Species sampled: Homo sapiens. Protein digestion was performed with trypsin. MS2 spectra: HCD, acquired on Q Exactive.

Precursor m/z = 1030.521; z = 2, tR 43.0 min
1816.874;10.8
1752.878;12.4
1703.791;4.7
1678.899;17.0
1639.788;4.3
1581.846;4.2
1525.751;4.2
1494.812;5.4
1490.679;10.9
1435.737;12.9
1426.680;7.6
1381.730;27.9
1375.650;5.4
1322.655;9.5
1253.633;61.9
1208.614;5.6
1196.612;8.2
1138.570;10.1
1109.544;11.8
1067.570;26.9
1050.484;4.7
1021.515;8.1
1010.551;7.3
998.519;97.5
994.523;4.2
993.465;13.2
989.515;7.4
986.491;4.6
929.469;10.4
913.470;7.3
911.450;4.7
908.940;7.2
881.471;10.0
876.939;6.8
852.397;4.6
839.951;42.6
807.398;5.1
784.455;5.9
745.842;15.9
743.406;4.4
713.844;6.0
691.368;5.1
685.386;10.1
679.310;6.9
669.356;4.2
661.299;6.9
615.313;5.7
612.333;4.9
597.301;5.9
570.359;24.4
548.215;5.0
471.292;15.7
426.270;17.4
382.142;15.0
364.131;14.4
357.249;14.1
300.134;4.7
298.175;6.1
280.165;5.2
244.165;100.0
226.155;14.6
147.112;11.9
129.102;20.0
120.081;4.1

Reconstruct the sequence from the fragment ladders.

A precursor at m/z 1030.521 with charge 2+ means a neutral mass of 2059.027 Da.

Take water plus a proton (19.018) as the start and read the y series from the C-terminus:
y1 147.112: +128.094 = K
y2 244.165: +97.053 = P
y3 357.249: +113.084 = L/I
y4 471.292: +114.043 = N
y5 570.359: +99.067 = V
y6 685.386: +115.027 = D
y7 784.455: +99.069 = V
y9 1010.551: +226.096 = possibly E + P
y10 1067.570: +57.019 = G
y11 1196.612: +129.042 = E
y12 1253.633: +57.021 = G
y13 1381.730: +128.097 = K
y14 1494.812: +113.082 = L/I
y15 1581.846: +87.034 = S
y16 1678.899: +97.053 = P
Delta mass, final y ion to intact peptide (MH+): 381.14 = a gap, not read here

b series, read from the N-terminus, beginning at a proton (1.007):
b? 382.142: +381.135 = a gap, not read here
b? 679.310: +297.168 = a gap, not read here
b? 807.398: +128.088 = K
b? 993.465: +186.067 = possibly W, or A + D, or E + G
b? 1050.484: +57.019 = G
b? 1375.650: +325.166 = a gap, not read here
b? 1490.679: +115.029 = D
b? 1703.791: +213.112 = possibly G + R, or N + V
b? 1816.874: +113.083 = L/I
Going from the last b ion to the whole peptide (MH+ minus water): 225.15 = possibly K + P

These steps get as far as [381.135]PSLKGEG[226.096]VDVNLPK, leaving the gaps open. L = Leu or Ile.

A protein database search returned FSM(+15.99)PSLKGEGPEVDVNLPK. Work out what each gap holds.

The gap of 381.135 is FSM(+15.99), calculated 381.136.
The gap of 226.096 is PE, calculated 226.095.
The peptide's calculated mass is 2059.030 Da.

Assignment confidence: 99%
Assignments: 147.112 [y1 +K]; 244.165 [y2 +P]; 357.249 [y3 +L]; 471.292 [y4 +N]; 570.359 [y5 +V]; 685.386 [y6 +D]; 784.455 [y7 +V]; 1010.551 [y9 +PE]; 1067.570 [y10 +G]; 1196.612 [y11 +E]; 1253.633 [y12 +G]; 1381.730 [y13 +K]; 691.368 [y13^2]; 1494.812 [y14 +L]; 1581.846 [y15 +S]; 1678.899 [y16 +P]; 839.951 [y16^2]; 913.470 [y17^2 +M(+15.99)]; 382.142 [b3 +FSM(+15.99)]; 679.310 [b6 +PSL]; 807.398 [b7 +K]; 993.465 [b9 +GE]; 1050.484 [b10 +G]; 1375.650 [b13 +PEV]; 1490.679 [b14 +D]; 745.842 [b14^2]; 1703.791 [b16 +VN]; 852.397 [b16^2]; 1816.874 [b17 +L]; 908.940 [b17^2]; 129.102 [y1-18]; 226.155 [y2-18]; 881.471 [y17-64^2]; 364.131 [b3-18]; 548.215 [b5-18]; 615.313 [b6-64]; 661.299 [b6-18]; 743.406 [b7-64]; 929.469 [b9-64]; 986.491 [b10-64]; 1426.680 [b14-64]; 1525.751 [b15-64]; 1639.788 [b16-64]; 1752.878 [b17-64]; 998.519 [p-64^2]; 1021.515 [p-18^2]; 280.165 [int PSL-18]; 298.175 [int PSL]; 426.270 [int PSLK]; 612.333 [int PSLKGE]; 120.081 [imm(F)]